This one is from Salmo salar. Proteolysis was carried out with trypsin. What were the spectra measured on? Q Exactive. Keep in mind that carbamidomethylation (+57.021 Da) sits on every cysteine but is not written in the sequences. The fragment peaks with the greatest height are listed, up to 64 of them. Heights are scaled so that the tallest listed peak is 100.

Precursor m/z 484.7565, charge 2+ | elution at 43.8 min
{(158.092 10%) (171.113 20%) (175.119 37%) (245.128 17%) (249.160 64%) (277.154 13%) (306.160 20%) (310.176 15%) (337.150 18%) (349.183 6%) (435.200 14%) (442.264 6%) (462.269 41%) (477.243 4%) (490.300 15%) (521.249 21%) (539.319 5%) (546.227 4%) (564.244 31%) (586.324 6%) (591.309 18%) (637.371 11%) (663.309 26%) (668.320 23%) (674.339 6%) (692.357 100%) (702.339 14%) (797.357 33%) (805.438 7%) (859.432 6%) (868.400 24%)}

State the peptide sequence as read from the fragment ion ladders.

Converting the precursor at m/z 484.7565 (2+) to neutral mass gives 967.498 Da.

y ions in order from the C-terminus, measured from water plus a proton (19.018):
y1 175.119: +156.101 = R
y3 349.183: +174.064 = maybe S + S
y4 462.269: +113.086 = L/I
y5 591.309: +129.040 = E
y6 692.357: +101.048 = T
y7 805.438: +113.081 = L/I
The last y ion falls 163.07 short of MH+, which corresponds to Y

That gives YLTEL[174.064 Da]R; these steps do not settle the rest. Any L could be I.

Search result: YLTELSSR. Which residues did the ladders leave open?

Gap 174.064 -> SS (174.064)
Its calculated mass is 967.497 Da, and the precursor gives 967.498.

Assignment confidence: 99%
Marked peaks:
158.092,y1-17
175.119,y1
249.160,a2
277.154,b2
349.183,y3
462.269,y4
591.309,y5
692.357,y6
805.438,y7